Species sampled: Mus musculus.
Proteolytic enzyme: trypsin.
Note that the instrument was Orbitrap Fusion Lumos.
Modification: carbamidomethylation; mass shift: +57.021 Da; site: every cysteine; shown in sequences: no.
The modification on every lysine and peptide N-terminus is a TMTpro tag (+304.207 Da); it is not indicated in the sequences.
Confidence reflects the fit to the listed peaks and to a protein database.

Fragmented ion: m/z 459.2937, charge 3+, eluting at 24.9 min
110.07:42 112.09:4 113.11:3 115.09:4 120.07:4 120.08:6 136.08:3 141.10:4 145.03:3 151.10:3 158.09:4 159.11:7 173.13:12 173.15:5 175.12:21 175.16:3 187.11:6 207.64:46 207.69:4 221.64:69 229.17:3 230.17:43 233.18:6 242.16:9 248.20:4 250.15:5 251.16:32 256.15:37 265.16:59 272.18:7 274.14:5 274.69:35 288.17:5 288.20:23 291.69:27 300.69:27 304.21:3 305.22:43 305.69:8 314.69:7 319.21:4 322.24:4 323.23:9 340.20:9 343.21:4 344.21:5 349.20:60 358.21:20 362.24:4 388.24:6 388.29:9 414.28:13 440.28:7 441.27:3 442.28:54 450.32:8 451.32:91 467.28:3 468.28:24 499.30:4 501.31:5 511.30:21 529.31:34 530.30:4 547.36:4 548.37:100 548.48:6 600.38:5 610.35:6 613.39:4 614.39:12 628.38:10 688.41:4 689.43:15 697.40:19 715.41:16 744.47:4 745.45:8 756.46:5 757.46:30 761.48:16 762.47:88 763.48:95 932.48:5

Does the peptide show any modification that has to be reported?
The answer is no.

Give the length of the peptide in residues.
The peptide has 7 residues.

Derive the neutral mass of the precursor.
First m/z − 1.00728, then × 3: 1374.859 Da.

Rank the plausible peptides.
HSVSLPK (probable, 95%)

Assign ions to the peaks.
- immonium H, 110.07
- int. SV-CO, 159.11
- int. SV, 187.11
- b1²⁺, 221.64
- b2-H2O²⁺, 256.15
- b2²⁺, 265.16
- int. SVS, 274.14
- y2²⁺, 274.69
- cleaved tag, 305.22
- b3-H2O²⁺, 305.69
- b3²⁺, 314.69
- b4-H2O²⁺, 349.20
- b4²⁺, 358.21
- a1, 414.28
- b1, 442.28
- y1, 451.32
- a2, 501.31
- b2-H2O, 511.30
- b2, 529.31
- y2, 548.37
- a3, 600.38
- b3, 628.38
- b4-H2O, 697.40
- b4, 715.41

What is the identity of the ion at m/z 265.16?
You are looking at b2²⁺ at m/z 265.16, which corresponds to the first 2 residues (HS), charge 2+.